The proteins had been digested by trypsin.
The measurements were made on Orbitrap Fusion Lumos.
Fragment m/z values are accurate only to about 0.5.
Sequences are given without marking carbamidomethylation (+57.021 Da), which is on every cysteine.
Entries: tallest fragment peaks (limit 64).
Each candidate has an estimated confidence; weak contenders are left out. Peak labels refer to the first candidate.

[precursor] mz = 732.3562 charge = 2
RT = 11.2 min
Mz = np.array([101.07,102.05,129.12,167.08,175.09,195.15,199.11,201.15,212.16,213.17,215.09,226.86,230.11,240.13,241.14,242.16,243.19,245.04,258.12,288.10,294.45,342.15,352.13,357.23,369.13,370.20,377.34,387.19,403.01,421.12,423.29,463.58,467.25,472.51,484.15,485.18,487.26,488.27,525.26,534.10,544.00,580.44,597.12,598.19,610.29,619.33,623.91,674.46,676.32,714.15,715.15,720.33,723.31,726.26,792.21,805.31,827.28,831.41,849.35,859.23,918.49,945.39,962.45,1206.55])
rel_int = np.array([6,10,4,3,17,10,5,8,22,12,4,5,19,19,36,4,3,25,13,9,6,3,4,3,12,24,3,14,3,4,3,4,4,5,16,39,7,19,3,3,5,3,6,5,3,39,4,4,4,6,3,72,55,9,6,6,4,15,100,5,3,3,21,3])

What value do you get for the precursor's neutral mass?
First m/z − 1.00728, then × 2: 1462.698 Da.

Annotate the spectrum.
175.09 y_1, 288.10 y_2, 488.27 y_4, 619.33 y_5, 720.33 y_6, 849.35 y_7, 962.45 y_8, 1206.55 y_10, 258.12 b_2, 831.41 y_7-H2O, 945.39 y_8-NH3, 240.13 b_2-H2O, 241.14 b_2-NH3, 369.13 b_3-H2O, 484.15 b_4-H2O, 485.18 b_4-NH3, 597.12 b_5-H2O, 726.26 b_6-H2O, 827.28 b_7-H2O, 101.07 a_1, 230.11 a_2, 370.20 y_3-NH3 or b_3-NH3, 387.19 y_3 or b_3, 723.31 precursor-H2O^2

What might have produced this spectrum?
QEEDLETMTVLR [98%]